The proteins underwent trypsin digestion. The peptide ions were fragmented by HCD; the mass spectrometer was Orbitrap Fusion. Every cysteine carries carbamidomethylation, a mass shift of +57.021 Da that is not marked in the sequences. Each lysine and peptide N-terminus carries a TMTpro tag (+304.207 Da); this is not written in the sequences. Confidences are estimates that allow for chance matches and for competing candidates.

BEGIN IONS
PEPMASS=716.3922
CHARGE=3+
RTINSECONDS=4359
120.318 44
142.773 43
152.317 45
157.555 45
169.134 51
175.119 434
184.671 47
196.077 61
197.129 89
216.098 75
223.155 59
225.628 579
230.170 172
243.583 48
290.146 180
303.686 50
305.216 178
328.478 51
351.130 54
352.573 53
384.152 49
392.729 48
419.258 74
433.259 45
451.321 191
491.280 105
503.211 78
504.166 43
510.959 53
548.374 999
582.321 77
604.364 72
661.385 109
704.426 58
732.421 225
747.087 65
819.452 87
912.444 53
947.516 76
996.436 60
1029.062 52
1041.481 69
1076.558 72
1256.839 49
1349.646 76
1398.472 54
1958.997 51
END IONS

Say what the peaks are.
216.098 -> internal-GAS, 305.216 -> cleaved tag, 451.321 -> y1, 491.280 -> b2, 548.374 -> y2, 604.364 -> b3, 661.385 -> b4, 704.426 -> a5, 732.421 -> b5, 819.452 -> b6, 947.516 -> b7, 1076.558 -> b8, 1349.646 -> b11

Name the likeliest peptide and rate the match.
GELGASQEGSEHIPK [0.99]

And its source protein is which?
Sorbin and SH3 domain containing 1 (Sorbs1, A0ABK0LDC1), residues 723 to 737.

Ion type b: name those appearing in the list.
b2, b3, b4, b5, b6, b7, b8 and b11.